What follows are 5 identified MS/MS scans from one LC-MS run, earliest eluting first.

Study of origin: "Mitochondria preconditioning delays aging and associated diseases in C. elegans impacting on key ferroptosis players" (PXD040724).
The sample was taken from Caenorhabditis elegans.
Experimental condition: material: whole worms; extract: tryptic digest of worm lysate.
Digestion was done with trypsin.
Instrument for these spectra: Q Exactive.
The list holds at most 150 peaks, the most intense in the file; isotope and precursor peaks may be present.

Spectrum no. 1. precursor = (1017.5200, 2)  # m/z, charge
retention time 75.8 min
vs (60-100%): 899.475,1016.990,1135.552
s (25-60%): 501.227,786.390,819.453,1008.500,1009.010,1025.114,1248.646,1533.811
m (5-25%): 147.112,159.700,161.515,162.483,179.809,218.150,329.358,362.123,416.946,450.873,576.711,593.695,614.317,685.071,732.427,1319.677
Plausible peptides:
1. KADADLTAISNDSSLSVQAK, probability 90%
Modifications: none
Explained intensity: 67%
Measured neutral mass: 2033.025 Da
Stretches of unproven order: K1-D5, S10-D12, S14-Q18
Identified fragments: 147.11 = y1; 218.15 = y2; 501.23 = b5; 614.32 = b6; 732.43 = y7; 786.39 = b8; 819.45 = y8; 899.48 = b9; 1008.50 = precursor-H2O^2; 1009.01 = precursor-NH3^2; 1135.55 = y11; 1248.65 = y12; 1319.68 = y13; 1533.81 = y15

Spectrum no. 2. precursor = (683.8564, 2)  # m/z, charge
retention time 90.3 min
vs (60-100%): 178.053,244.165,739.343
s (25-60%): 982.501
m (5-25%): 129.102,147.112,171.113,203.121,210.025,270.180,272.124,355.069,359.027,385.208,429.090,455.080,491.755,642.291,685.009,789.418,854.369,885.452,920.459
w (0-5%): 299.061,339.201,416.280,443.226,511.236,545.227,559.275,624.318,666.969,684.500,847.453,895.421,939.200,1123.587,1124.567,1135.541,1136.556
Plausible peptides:
1. LGVDPPC[Carbamidomethyl]GVLDPK, probability 99%
Modifications: carbamidomethylation on C7
Explained intensity: 59%
Measured neutral mass: 1365.698 Da
Stretches of unproven order: L1-G2, P6-C7, G8-D11
Identified fragments: 129.10 = y1-H2O; 147.11 = y1; 171.11 = b2; 244.17 = y2; 270.18 = b3; 272.12 = int GVD; 385.21 = b4; 443.23 = y8^2; 491.76 = y9^2; 511.24 = int PPC[Carbamidomethyl]GV; 624.32 = int PPC[Carbamidomethyl]GVL; 642.29 = int PC[Carbamidomethyl]GVLD; 739.34 = b7; 885.45 = y8; 982.50 = y9

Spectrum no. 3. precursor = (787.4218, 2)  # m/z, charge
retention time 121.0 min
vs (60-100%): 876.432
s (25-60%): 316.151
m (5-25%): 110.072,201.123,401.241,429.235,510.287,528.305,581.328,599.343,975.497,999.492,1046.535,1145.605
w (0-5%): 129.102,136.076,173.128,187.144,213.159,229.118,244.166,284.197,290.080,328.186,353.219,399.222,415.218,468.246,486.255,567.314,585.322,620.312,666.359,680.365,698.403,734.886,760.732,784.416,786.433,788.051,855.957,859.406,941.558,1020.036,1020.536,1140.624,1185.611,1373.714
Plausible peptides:
1. SLDIVAVPGFQTGNR, probability 90%
Modifications: none
Explained intensity: 77%
Measured neutral mass: 1572.829 Da
Stretches of unproven order: S1-L2, P8-R15
Identified fragments: 173.13 = a2; 201.12 = b2; 213.16 = int IV; 229.12 = int LD; 284.20 = int IVA; 316.15 = b3; 328.19 = int DIV; 399.22 = int DIVA; 401.24 = a4; 429.24 = b4; 510.29 = b5-H2O; 528.31 = b5; 581.33 = b6-H2O; 599.34 = b6; 698.40 = b7; 859.41 = y8-NH3; 876.43 = y8; 975.50 = y9; 1046.54 = y10; 1145.61 = y11; 1373.71 = y13

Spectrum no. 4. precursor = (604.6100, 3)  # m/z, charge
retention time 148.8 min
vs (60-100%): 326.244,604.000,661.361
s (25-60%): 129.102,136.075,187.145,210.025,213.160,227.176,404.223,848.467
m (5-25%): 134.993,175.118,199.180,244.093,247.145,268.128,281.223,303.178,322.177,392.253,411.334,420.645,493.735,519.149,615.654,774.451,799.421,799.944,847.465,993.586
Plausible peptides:
1. DC[Carbamidomethyl]NEIQDYLGSLTGAR, probability 90%
Modifications: carbamidomethylation on C2
Explained intensity: 32%
Measured neutral mass: 1810.808 Da
Stretches of unproven order: D1-E4, I5-Y8, G10-L12, G14-A15
Identified fragments: 136.08 = imm Y; 175.12 = y1; 303.18 = y3; 322.18 = y7-H2O^2; 404.22 = y4; 519.15 = b4; 661.36 = y7; 774.45 = y8

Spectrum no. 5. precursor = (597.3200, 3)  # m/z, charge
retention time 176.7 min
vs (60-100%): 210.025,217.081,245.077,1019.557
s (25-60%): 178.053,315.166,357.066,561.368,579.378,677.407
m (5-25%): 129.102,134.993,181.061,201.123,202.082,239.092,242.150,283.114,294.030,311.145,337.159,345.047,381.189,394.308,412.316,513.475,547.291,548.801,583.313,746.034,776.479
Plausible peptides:
1. DELSNLVNEVFNLKR, probability 90%
Modifications: none
Explained intensity: 34%
Measured neutral mass: 1788.938 Da
Stretches of unproven order: D1-E2, L3-V7, N8-E9, F11-R15
Identified fragments: 217.08 = a2; 245.08 = b2; 315.17 = int LSN; 677.41 = y5; 776.48 = y6; 1019.56 = y8